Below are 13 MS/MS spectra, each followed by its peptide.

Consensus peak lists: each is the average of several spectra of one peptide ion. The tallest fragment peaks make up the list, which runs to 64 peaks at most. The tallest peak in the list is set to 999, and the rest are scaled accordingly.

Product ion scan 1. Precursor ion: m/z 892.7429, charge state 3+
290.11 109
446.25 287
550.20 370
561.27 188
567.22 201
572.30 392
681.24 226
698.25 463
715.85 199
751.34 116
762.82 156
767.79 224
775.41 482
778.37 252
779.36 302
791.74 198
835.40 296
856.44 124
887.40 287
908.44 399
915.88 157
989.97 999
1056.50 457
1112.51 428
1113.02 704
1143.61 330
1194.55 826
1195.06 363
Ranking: {"TGMYNMYFIHC[+57.0215]DPSLASLEIEGK": "fairly confident, 90%"}
Molecular formula: C118H178N28O37S3
Matched peaks:
| m/z | ion |
|---|---|
| 290.11 | b3 |
| 446.25 | y4 |
| 550.20 | b5-NH3 |
| 561.27 | internal YFIH |
| 567.22 | b5 |
| 572.30 | y11 2+ |
| 681.24 | b6-NH3 |
| 698.25 | b6 |
| 775.41 | y7 |
| 778.37 | y14 2+ |
| 908.44 | y16 2+ |
| 915.88 | b15 2+ |
| 989.97 | y17 2+ |
| 1112.51 | y19 2+ |
| 1113.02 | y19 2+ isotope |
| 1143.61 | y11 |

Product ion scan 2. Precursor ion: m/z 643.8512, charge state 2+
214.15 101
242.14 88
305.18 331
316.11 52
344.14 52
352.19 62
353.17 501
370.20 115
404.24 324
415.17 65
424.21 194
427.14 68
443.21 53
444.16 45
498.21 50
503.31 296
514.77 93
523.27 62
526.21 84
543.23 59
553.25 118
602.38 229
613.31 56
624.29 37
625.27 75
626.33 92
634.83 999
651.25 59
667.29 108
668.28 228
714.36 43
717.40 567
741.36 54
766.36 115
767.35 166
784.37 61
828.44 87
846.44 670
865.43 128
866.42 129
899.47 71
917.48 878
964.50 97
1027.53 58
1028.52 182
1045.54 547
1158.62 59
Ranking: {"QLQAEDVVVTGK": "confident, 99%"}
Molecular formula: C55H95N15O20
Matched peaks:
| m/z | ion |
|---|---|
| 214.15 | a2 |
| 242.14 | b2 |
| 305.18 | y3 |
| 316.11 | internal AED |
| 344.14 | internal EDV |
| 352.19 | b3-H2O |
| 353.17 | b3-NH3 |
| 370.20 | b3 |
| 404.24 | y4 |
| 415.17 | internal AEDV |
| 424.21 | b4-NH3 |
| 443.21 | internal EDVV |
| 444.16 | internal QAED |
| 503.31 | y5 |
| 523.27 | y10 2+ |
| 553.25 | b5-NH3 |
| 602.38 | y6 |
| 634.83 | precursor-H2O 2+ |
| 667.29 | b6-H2O |
| 668.28 | b6-NH3 |
| 717.40 | y7 |
| 766.36 | b7-H2O |
| 767.35 | b7-NH3 |
| 784.37 | b7 |
| 828.44 | y8-H2O |
| 846.44 | y8 |
| 865.43 | b8-H2O |
| 866.42 | b8-H2O isotope |
| 899.47 | y9-H2O |
| 917.48 | y9 |
| 964.50 | b9-H2O |
| 1027.53 | y10-H2O |
| 1028.52 | y10-NH3 |
| 1045.54 | y10 |
| 1158.62 | y11 |

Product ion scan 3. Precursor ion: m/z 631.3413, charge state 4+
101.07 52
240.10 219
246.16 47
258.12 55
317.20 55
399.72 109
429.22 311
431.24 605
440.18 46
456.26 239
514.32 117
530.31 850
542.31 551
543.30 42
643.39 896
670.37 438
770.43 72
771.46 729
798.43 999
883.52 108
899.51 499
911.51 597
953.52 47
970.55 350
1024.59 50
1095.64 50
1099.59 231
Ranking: {"RQSGIQQLLAAEQEAQQIVNAAR": "confident, 99%"}
Molecular formula: C105H180N36O36
Matched peaks:
| m/z | ion |
|---|---|
| 101.07 | immonium Q |
| 246.16 | y2 |
| 317.20 | y3 |
| 399.72 | b7 2+ |
| 429.22 | b4 |
| 431.24 | y4 |
| 456.26 | b8 2+ |
| 514.32 | a5 |
| 530.31 | y5 |
| 542.31 | b5 |
| 543.30 | b5 isotope |
| 643.39 | y6 |
| 670.37 | b6 |
| 770.43 | a7 |
| 771.46 | y7 |
| 798.43 | b7 |
| 883.52 | a8 |
| 899.51 | y8 |
| 911.51 | b8 |
| 953.52 | y9-NH3 |
| 970.55 | y9 |
| 1024.59 | b9 |
| 1095.64 | b10 |
| 1099.59 | y10 |

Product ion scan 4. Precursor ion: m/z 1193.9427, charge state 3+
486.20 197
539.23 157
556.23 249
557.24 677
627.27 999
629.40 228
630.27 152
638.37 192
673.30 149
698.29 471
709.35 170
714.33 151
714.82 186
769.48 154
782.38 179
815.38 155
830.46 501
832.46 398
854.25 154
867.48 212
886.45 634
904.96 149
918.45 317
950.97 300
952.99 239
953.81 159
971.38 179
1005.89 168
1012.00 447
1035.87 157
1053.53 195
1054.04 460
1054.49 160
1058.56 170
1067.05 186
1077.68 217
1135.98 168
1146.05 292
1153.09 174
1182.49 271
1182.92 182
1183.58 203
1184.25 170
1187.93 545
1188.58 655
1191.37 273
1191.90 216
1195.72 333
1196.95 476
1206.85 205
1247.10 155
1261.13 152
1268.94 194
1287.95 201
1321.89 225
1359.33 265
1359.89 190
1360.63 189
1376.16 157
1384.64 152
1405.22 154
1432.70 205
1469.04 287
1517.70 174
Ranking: {"QLISTILDSSIHNEQEPLSGQSDGSLSNLNAIAK": "fairly confident, 90%"}
Molecular formula: C151H251N43O57
Matched peaks:
| m/z | ion |
|---|---|
| 629.40 | y6 |
| 638.37 | b6-H2O |
| 709.35 | y14 2+ |
| 769.48 | b7 |
| 830.46 | y8 |
| 867.48 | b8-NH3 |
| 886.45 | y18 2+ |
| 904.96 | b16 2+ |
| 950.97 | y19 2+ |
| 1053.53 | b19 2+ |
| 1054.04 | b19 2+ isotope |
| 1058.56 | b10 |
| 1146.05 | b21 2+ |
| 1187.93 | precursor-H2O 3+ |
| 1247.10 | b23 2+ |

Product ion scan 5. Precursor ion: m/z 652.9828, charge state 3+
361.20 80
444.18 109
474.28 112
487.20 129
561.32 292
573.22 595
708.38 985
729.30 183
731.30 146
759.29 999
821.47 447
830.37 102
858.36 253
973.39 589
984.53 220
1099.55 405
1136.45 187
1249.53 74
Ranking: {"RGDDEWVDYIFSLVDK": "confident, 99%"}
Molecular formula: C89H129N21O29
Matched peaks:
| m/z | ion |
|---|---|
| 361.20 | y3 |
| 444.18 | b4 |
| 474.28 | y4 |
| 487.20 | b8 2+ |
| 561.32 | y5 |
| 573.22 | b5 |
| 708.38 | y6 |
| 731.30 | a6 |
| 759.29 | b6 |
| 821.47 | y7 |
| 830.37 | a7 |
| 858.36 | b7 |
| 973.39 | b8 |
| 984.53 | y8 |
| 1099.55 | y9 |
| 1136.45 | b9 |
| 1249.53 | b10 |

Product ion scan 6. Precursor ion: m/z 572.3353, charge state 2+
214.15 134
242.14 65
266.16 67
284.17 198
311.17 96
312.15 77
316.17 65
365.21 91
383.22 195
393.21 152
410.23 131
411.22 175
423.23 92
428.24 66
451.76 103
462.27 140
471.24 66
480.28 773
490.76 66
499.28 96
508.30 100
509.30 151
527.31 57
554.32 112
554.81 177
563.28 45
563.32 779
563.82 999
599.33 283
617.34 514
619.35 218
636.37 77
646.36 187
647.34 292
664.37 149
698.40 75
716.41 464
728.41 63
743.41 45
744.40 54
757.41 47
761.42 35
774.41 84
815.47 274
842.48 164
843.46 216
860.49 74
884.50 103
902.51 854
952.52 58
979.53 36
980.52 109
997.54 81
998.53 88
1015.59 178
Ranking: {"QLSVVHPVHK": "confident, 99%"}
Molecular formula: C52H86N16O13
Matched peaks:
| m/z | ion |
|---|---|
| 214.15 | a2 |
| 242.14 | b2 |
| 266.16 | y2-H2O |
| 284.17 | y2 |
| 311.17 | b3-H2O |
| 312.15 | b3-NH3 |
| 410.23 | b4-H2O |
| 411.22 | b4-NH3 |
| 423.23 | internal SVVH |
| 428.24 | b4 |
| 451.76 | y8 2+ |
| 462.27 | y4-H2O |
| 471.24 | internal HPVH |
| 480.28 | y4 |
| 490.76 | b9-NH3 2+ |
| 499.28 | b9 2+ |
| 508.30 | y9 2+ |
| 509.30 | b5-H2O |
| 527.31 | b5 |
| 563.32 | precursor-H2O 2+ |
| 563.82 | precursor-NH3 2+ |
| 617.34 | y5 |
| 636.37 | a6 |
| 646.36 | b6-H2O |
| 647.34 | b6-NH3 |
| 664.37 | b6 |
| 716.41 | y6 |
| 743.41 | b7-H2O |
| 744.40 | b7-NH3 |
| 761.42 | b7 |
| 815.47 | y7 |
| 842.48 | b8-H2O |
| 843.46 | b8-NH3 |
| 860.49 | b8 |
| 884.50 | y8-H2O |
| 902.51 | y8 |
| 979.53 | b9-H2O |
| 980.52 | b9-NH3 |
| 997.54 | b9 |
| 998.53 | b9 isotope |
| 1015.59 | y9 |

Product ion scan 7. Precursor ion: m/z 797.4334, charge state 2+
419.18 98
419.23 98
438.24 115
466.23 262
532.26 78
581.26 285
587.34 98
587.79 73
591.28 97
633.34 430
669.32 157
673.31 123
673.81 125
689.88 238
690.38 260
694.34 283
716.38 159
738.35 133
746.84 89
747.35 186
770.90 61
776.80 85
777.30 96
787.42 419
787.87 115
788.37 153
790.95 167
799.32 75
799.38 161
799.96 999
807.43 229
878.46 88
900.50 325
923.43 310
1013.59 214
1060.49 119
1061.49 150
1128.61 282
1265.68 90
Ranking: {"SQLHDLLAEEVLAR": "confident, 99%"}
Molecular formula: C69H116N20O23
Matched peaks:
| m/z | ion |
|---|---|
| 438.24 | a4 |
| 466.23 | b4 |
| 581.26 | b5 |
| 587.34 | y5 |
| 633.34 | y11 2+ |
| 689.88 | y12 2+ |
| 690.38 | y12 2+ isotope |
| 694.34 | b6 |
| 716.38 | y6 |
| 787.42 | y7 |
| 807.43 | b7 |
| 878.46 | b8 |
| 900.50 | y8 |
| 1013.59 | y9 |
| 1128.61 | y10 |
| 1265.68 | y11 |

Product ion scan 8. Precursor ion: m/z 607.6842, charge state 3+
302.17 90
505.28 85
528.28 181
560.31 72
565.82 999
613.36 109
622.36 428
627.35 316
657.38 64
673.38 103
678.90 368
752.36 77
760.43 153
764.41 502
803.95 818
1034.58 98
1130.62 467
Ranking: {"TLSYLLPGLVHVGAQPR": "confident, 99%"}
Molecular formula: C84H137N23O22
Matched peaks:
| m/z | ion |
|---|---|
| 302.17 | b3 |
| 528.28 | y5 |
| 560.31 | b5-H2O |
| 565.82 | y11 2+ |
| 622.36 | y12 2+ |
| 627.35 | y6 |
| 673.38 | b6-H2O |
| 678.90 | y13 2+ |
| 760.43 | y14 2+ |
| 764.41 | y7 |
| 803.95 | y15 2+ |
| 1130.62 | y11 |

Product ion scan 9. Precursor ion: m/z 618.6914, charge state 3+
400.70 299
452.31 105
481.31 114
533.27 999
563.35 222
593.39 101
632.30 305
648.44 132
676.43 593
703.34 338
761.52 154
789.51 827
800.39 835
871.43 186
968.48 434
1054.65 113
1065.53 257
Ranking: {"PVIPVGLLPPAPAGGNTQR": "fairly confident, 90%"}
Molecular formula: C84H140N24O23
Matched peaks:
| m/z | ion |
|---|---|
| 400.70 | y8 2+ |
| 533.27 | y11 2+ |
| 563.35 | b6 |
| 632.30 | y6 |
| 648.44 | a7 |
| 676.43 | b7 |
| 703.34 | y7 |
| 761.52 | a8 |
| 789.51 | b8 |
| 800.39 | y8 |
| 871.43 | y9 |
| 968.48 | y10 |
| 1054.65 | b11 |
| 1065.53 | y11 |

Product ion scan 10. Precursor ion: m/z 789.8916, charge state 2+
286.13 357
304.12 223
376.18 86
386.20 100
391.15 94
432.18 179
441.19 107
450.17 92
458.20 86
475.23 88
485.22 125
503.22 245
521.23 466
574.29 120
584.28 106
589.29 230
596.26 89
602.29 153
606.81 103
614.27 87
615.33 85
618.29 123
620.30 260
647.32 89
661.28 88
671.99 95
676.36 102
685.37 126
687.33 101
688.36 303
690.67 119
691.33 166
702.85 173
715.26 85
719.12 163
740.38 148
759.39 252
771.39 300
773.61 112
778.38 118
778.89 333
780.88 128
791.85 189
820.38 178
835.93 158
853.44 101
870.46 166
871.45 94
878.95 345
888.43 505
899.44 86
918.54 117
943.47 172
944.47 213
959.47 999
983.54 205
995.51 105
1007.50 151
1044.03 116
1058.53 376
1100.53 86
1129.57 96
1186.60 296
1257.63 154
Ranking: {"SSFAGAVAEAVDEVAR": "confident, 99%"}
Molecular formula: C67H107N19O25
Matched peaks:
| m/z | ion |
|---|---|
| 286.13 | internal AVD |
| 304.12 | b3-H2O |
| 503.22 | b6-H2O |
| 521.23 | b6 |
| 589.29 | y5 |
| 602.29 | b7-H2O |
| 620.30 | b7 |
| 688.36 | y6 |
| 691.33 | b8 |
| 702.85 | y14 2+ |
| 759.39 | y7 |
| 780.88 | precursor-H2O 2+ |
| 820.38 | b9 |
| 888.43 | y8 |
| 959.47 | y9 |
| 1058.53 | y10 |
| 1129.57 | y11 |
| 1186.60 | y12 |
| 1257.63 | y13 |

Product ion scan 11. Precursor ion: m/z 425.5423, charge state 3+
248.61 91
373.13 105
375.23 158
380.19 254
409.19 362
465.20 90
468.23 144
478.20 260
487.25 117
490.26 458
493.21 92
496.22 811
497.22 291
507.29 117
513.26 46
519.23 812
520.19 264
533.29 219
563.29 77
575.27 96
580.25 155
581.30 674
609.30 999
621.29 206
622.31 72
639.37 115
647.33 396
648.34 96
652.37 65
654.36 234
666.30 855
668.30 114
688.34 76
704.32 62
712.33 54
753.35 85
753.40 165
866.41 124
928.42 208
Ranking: {"RHDSLFGDAEK": "confident, 99%"}
Molecular formula: C54H83N17O19
Matched peaks:
| m/z | ion |
|---|---|
| 248.61 | b4 2+ |
| 373.13 | internal GDAE |
| 409.19 | b3 |
| 468.23 | a4 |
| 478.20 | b4-H2O |
| 496.22 | b4 |
| 497.22 | b4 isotope |
| 519.23 | y5 |
| 581.30 | a5 |
| 609.30 | b5 |
| 666.30 | y6 |
| 866.41 | y8 |
| 928.42 | b8 |

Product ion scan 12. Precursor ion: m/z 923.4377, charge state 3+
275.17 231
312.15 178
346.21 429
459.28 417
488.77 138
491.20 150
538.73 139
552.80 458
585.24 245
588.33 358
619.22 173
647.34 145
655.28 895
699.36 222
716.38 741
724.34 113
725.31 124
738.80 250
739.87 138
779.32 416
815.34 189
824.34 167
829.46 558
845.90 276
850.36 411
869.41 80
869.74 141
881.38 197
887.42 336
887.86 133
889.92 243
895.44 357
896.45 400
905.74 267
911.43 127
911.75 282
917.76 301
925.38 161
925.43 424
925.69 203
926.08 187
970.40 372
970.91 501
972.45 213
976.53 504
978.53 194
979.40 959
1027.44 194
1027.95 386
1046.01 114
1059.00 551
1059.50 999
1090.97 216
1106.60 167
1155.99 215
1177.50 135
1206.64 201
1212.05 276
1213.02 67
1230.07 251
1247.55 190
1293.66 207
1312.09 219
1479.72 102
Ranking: {"RWC[+57.0215]EFAEPVDGESTQFLQELAQK": "confident, 99%"}
Molecular formula: C122H182N32O40S
Matched peaks:
| m/z | ion |
|---|---|
| 275.17 | y2 |
| 312.15 | internal PVD |
| 346.21 | y3 |
| 459.28 | y4 |
| 488.77 | y8 2+ |
| 538.73 | b8 2+ |
| 552.80 | y9 2+ |
| 585.24 | internal PVDGES |
| 588.33 | y5 |
| 699.36 | y6-NH3 |
| 716.38 | y6 |
| 738.80 | b12 2+ |
| 739.87 | y13 2+ |
| 779.32 | b5 |
| 829.46 | y7 |
| 850.36 | b6 |
| 887.86 | b15-H2O 2+ |
| 895.44 | y16 2+ |
| 917.76 | precursor-NH3 3+ |
| 970.40 | b16 2+ |
| 970.91 | b16 2+ isotope |
| 976.53 | y8 |
| 979.40 | b7 |
| 1090.97 | b18 2+ |
| 1212.05 | b20 2+ |
| 1247.55 | b21 2+ |

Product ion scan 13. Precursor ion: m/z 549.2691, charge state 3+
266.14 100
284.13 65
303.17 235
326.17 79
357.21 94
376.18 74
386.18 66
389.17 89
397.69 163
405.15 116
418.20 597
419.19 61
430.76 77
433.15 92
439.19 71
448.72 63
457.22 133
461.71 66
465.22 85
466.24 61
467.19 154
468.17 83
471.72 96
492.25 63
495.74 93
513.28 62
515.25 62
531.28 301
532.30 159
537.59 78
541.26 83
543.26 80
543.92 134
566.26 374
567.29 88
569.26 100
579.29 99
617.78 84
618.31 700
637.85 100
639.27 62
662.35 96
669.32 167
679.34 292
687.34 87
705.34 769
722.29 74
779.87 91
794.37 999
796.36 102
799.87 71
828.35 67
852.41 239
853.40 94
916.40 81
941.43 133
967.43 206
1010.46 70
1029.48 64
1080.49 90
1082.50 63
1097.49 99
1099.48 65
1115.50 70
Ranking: {"SQNHVIDFSSLDQR": "confident, 99%"}
Molecular formula: C69H108N22O25
Matched peaks:
| m/z | ion |
|---|---|
| 266.14 | y4 2+ |
| 303.17 | y2 |
| 376.18 | internal IDF |
| 389.17 | b7-NH3 2+ |
| 397.69 | b7 2+ |
| 418.20 | y3 |
| 419.19 | y3 isotope |
| 467.19 | b4 |
| 513.28 | y4-H2O |
| 531.28 | y4 |
| 543.26 | precursor-H2O 3+ |
| 566.26 | b5 |
| 618.31 | y5 |
| 679.34 | b6 |
| 687.34 | y6-H2O |
| 705.34 | y6 |
| 779.87 | y13 2+ |
| 794.37 | b7 |
| 852.41 | y7 |
| 853.40 | y7 isotope |
| 941.43 | b8 |
| 967.43 | y8 |
| 1010.46 | b9-H2O |
| 1080.49 | y9 |
| 1097.49 | b10-H2O |
| 1115.50 | b10 |

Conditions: Origin (species): Zea mays. Precursor fragmentation: CID.